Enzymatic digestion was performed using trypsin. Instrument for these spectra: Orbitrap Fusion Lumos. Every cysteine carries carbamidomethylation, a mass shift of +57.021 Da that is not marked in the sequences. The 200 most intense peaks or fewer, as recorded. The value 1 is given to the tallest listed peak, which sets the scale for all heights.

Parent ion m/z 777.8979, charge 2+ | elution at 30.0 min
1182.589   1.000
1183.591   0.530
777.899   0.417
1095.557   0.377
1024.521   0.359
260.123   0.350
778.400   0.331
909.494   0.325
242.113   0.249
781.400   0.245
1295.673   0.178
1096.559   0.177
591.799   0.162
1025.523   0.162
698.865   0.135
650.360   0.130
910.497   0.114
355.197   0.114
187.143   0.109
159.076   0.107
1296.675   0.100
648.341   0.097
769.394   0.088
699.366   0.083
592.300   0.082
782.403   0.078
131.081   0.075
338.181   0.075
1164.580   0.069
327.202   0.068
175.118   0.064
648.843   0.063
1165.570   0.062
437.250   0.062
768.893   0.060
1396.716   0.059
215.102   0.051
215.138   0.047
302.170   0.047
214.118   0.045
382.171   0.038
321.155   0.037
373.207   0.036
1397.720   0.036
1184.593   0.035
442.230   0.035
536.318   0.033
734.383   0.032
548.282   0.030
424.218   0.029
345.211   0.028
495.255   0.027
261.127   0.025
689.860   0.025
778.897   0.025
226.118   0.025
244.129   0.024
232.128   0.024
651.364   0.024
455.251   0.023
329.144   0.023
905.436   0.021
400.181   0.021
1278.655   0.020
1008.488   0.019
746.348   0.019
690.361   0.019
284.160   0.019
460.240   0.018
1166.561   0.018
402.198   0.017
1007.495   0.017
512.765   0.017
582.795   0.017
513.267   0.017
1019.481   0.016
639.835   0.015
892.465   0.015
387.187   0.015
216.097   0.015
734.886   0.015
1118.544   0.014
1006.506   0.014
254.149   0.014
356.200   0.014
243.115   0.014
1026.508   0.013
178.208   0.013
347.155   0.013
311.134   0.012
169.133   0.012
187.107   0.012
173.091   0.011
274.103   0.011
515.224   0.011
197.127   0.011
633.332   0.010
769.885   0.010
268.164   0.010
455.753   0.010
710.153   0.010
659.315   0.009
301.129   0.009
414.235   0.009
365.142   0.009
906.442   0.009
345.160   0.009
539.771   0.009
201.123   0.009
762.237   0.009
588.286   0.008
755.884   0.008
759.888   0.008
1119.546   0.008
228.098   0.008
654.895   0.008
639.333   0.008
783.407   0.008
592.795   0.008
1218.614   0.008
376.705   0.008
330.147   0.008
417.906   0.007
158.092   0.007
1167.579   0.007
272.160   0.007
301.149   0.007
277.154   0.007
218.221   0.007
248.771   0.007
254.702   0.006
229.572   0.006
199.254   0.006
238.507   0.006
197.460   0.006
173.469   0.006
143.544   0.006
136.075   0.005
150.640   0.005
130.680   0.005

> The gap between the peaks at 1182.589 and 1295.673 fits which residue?
Subtraction gives 113.084, which matches the residue mass of leucine or isoleucine (L/I) (113.084).

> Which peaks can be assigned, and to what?
175.118 (y1) | 338.181 (y2) | 437.250 (y3) | 536.318 (y4) | 650.360 (y5) | 781.400 (y6) | 909.494 (y7) | 455.251 (y7++) | 1024.521 (y8) | 512.765 (y8++) | 1095.557 (y9) | 548.282 (y9++) | 1182.589 (y10) | 591.799 (y10++) | 1295.673 (y11) | 648.341 (y11++) | 1396.716 (y12) | 698.865 (y12++) | 734.383 (y13++) | 159.076 (b2) | 260.123 (b3) | 373.207 (b4) | 460.240 (b5) | 905.436 (b9) | 1019.481 (b10) | 1118.544 (b11) | 158.092 (y1-NH3) | 321.155 (y2-NH3) | 633.332 (y5-NH3) | 892.465 (y7-NH3) | 1006.506 (y8-H2O) | 1007.495 (y8-NH3) | 539.771 (y9-NH3++) | 1164.580 (y10-H2O) | 582.795 (y10-H2O++) | 1278.655 (y11-NH3) | 639.333 (y11-H2O++) | 689.860 (y12-H2O++) | 242.113 (b3-H2O) | 355.197 (b4-H2O) | 442.230 (b5-H2O) | 131.081 (a2) | 232.128 (a3) | 345.211 (a4) | 768.893 (precursor-H2O++) | 777.899 (precursor++) | 173.091 (int(AT)) | 187.143 (int(TI-CO)) | 197.127 (int(TI-H2O)) | 201.123 (int(IS)) | 214.118 (int(NV)) | 215.138 (int(TI)) | 244.129 (int(DK)) | 254.149 (int(ISA-H2O)) | 272.160 (int(ISA)) | 274.103 (int(SAD)) | 284.160 (int(TIS-H2O)) | 302.170 (int(TIS)) | 345.160 (int(MNV)) | 387.187 (int(ISAD)) | 402.198 (int(SADK)) | 136.075 (immonium Y) | 243.115 (b3-H2O isotope) | 261.127 (b3 isotope) | 356.200 (b4-H2O isotope) | 455.753 (y7++ isotope) | 513.267 (y8++ isotope) | 592.300 (y10++ isotope) | 648.843 (y11++ isotope) | 651.364 (y5 isotope) | 690.361 (y12-H2O++ isotope) | 699.366 (y12++ isotope) | 734.886 (y13++ isotope) | 769.394 (precursor-H2O++ isotope) | 778.400 (precursor++ isotope) | 778.897 (precursor++ 2nd isotope) | 782.403 (y6 isotope) | 783.407 (y6 2nd isotope) | 906.442 (b9 isotope) | 910.497 (y7 isotope) | 1025.523 (y8 isotope) | 1096.559 (y9 isotope) | 1119.546 (b11 isotope) | 1183.591 (y10 isotope) | 1184.593 (y10 2nd isotope) | 1296.675 (y11 isotope) | 1397.720 (y12 isotope)

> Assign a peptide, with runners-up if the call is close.
SATISADKMNVVYR
Reliability: 99%
Alternative assignments: none

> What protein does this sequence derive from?
GldM (gldM, A5FIT0), residues 325 to 338.

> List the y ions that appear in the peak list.
y1, y2, y3, y4, y5, y6, y7, y8, y9, y10, y11, y12 and y13.

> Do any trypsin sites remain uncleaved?
1 missed, following K8.

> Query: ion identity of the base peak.
At m/z 1182.589: y10, corresponding to the last 10 residues (SADKMNVVYR), charge 1+.